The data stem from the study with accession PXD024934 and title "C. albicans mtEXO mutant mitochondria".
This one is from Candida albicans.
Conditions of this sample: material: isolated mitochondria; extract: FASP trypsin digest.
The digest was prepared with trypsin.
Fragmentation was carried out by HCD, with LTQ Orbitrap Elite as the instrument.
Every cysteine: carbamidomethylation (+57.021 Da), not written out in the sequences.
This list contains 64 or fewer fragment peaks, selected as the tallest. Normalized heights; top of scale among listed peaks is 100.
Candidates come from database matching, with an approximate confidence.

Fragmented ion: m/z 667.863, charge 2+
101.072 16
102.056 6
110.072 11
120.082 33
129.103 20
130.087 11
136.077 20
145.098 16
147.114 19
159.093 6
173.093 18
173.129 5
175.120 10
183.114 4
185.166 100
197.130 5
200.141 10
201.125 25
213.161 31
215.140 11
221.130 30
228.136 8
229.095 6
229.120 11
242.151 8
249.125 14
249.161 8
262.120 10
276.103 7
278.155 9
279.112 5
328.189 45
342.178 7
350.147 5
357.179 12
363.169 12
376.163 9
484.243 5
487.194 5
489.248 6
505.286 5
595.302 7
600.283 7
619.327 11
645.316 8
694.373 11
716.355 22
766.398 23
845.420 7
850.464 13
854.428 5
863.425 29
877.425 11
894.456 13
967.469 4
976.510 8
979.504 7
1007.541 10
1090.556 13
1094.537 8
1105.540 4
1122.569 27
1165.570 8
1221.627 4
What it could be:
1) LVDLQFNNLMK, 99%
Modified residues: none | Chemical formula: C60H99N15O17S | Monoisotopic mass: 1333.7064 Da | Matched intensity: 58% | Source protein: Signal recognition particle receptor subunit alpha homolog (SRP101, A0A1D8PP06) | Protein positions: 105-115
What each peak is:
185.166 a2
328.189 b3
120.082 F immonium
213.161 b2
1122.569 y9
201.125 int(DL-CO)
766.398 y6
129.103 y1-H2O
147.114 y1
101.072 Q immonium
894.456 y7
357.179 int(DLQ)
619.327 y5
229.120 int(DL)
130.087 y1-NH3
877.425 y7-NH3
262.120 int(FN)
200.141 int(NL-CO)
1007.541 y8
278.155 y2
376.163 int(FNN)
228.136 int(NL)
242.151 int(LQ)
342.178 int(NNL)
229.095 int(NN)
489.248 int(FNNL)
505.286 y4
1105.540 y9-NH3
1221.627 y10